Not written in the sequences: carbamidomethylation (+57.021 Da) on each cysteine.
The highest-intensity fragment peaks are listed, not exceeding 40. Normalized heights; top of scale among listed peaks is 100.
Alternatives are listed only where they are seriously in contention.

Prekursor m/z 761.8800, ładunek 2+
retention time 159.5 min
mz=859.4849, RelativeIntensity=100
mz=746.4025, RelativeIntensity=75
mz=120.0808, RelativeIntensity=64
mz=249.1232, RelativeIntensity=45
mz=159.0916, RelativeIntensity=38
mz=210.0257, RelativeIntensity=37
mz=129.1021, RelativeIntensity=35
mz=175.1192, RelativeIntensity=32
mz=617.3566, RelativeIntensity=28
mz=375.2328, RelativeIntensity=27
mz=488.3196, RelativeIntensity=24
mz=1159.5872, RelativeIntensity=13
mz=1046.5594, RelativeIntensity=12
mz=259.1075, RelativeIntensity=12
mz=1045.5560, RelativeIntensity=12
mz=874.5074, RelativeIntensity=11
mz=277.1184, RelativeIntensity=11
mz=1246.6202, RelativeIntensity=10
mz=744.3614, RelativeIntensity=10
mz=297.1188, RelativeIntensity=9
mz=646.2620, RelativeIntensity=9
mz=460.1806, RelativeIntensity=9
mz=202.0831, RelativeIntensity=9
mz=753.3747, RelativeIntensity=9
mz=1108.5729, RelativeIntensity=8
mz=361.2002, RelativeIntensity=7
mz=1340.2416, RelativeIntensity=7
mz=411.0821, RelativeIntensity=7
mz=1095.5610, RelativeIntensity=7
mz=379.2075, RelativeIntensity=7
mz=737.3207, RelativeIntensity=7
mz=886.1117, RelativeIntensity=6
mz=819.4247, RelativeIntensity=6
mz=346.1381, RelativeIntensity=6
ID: EFSNWLEELSIR
Assignment confidence: confident
Not ruled out: none close
Chemical formula: C69H103N17O22 | Source protein: Small RNA 2'-O-methyltransferase (henn-1, P34283) | Taxon: Caenorhabditis elegans | Precursor neutral mass: 1521.745 Da | Order not fixed by the main ion series: E1-F2, S3-N4, S10-I11
Matched peaks:
120.0808 → Imm-F
159.0916 → Imm-W
175.1192 → y1
202.0831 → internal SN
249.1232 → a2
259.1075 → b2-H2O
277.1184 → b2
346.1381 → b3-H2O
375.2328 → y3
460.1806 → b4-H2O
488.3196 → y4
617.3566 → y5
646.2620 → b5-H2O
746.4025 → y6
753.3747 → p-NH3²⁺
859.4849 → y7
1045.5560 → y8
1046.5594 → y8 M+1
1246.6202 → y10

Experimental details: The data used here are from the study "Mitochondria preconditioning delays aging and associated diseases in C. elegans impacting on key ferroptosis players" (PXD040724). This sample is of Caenorhabditis elegans origin. Proteolysis: trypsin. Instrument of acquisition: Q Exactive.